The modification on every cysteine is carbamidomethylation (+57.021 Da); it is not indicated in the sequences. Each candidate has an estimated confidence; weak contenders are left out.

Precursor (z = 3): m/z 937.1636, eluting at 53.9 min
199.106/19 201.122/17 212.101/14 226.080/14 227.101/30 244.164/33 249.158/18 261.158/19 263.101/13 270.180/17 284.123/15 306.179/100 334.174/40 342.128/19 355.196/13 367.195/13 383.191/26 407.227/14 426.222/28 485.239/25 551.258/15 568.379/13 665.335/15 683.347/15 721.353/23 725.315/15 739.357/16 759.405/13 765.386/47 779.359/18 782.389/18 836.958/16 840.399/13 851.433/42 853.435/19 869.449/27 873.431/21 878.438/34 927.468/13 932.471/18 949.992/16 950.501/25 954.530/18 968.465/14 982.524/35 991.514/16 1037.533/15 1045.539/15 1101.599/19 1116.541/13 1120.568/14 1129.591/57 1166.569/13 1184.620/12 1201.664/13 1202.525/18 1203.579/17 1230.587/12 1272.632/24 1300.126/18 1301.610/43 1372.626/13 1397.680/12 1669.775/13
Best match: K[Glutaryl]VLILGSGGLSIGQAGEFDYSGSQAIK, about even, 40% / none of these, about even, 60%
Neutral mass: 2808.469 Da
Interpreted peaks:
199.106/19(n/a) 201.122/17(n/a) 212.101/14(n/a) 226.080/14(n/a) 227.101/30(n/a) 244.164/33(n/a) 249.158/18(n/a) 261.158/19(n/a) 263.101/13(n/a) 270.180/17(n/a) 284.123/15(n/a) 306.179/100(n/a) 334.174/40(n/a) 342.128/19(n/a) 355.196/13(n/a) 367.195/13(n/a) 383.191/26(n/a) 407.227/14(n/a) 426.222/28(n/a) 485.239/25(n/a) 551.258/15(n/a) 568.379/13(b4) 665.335/15(n/a) 683.347/15(n/a) 721.353/23(n/a) 725.315/15(n/a) 739.357/16(n/a) 759.405/13(n/a) 765.386/47(n/a) 779.359/18(y15++) 782.389/18(n/a) 836.958/16(n/a) 840.399/13(n/a) 851.433/42(n/a) 853.435/19(y8) 869.449/27(n/a) 873.431/21(n/a) 878.438/34(n/a) 927.468/13(n/a) 932.471/18(n/a) 949.992/16(n/a) 950.501/25(n/a) 954.530/18(n/a) 968.465/14(y9) 982.524/35(n/a) 991.514/16(n/a) 1037.533/15(n/a) 1045.539/15(n/a) 1101.599/19(n/a) 1116.541/13(n/a) 1120.568/14(n/a) 1129.591/57(n/a) 1166.569/13(n/a) 1184.620/12(n/a) 1201.664/13(n/a) 1202.525/18(n/a) 1203.579/17(n/a) 1230.587/12(n/a) 1272.632/24(n/a) 1300.126/18(n/a) 1301.610/43(y12) 1372.626/13(y13) 1397.680/12(n/a) 1669.775/13(n/a)

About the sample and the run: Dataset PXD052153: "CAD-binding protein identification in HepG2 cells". Species sampled: Homo sapiens. Sample conditions: strain: HepG2; material: cell lysate; genotype: stable expression of FLAG-tagged CAD; treatment: pull-down with bait FLAG-CAD; extract: anti-FLAG M2 affinity purification, on-bead tryptic digest. Enzyme used for proteolysis: trypsin. The peptide ions were fragmented by HCD; the mass spectrometer was Q Exactive.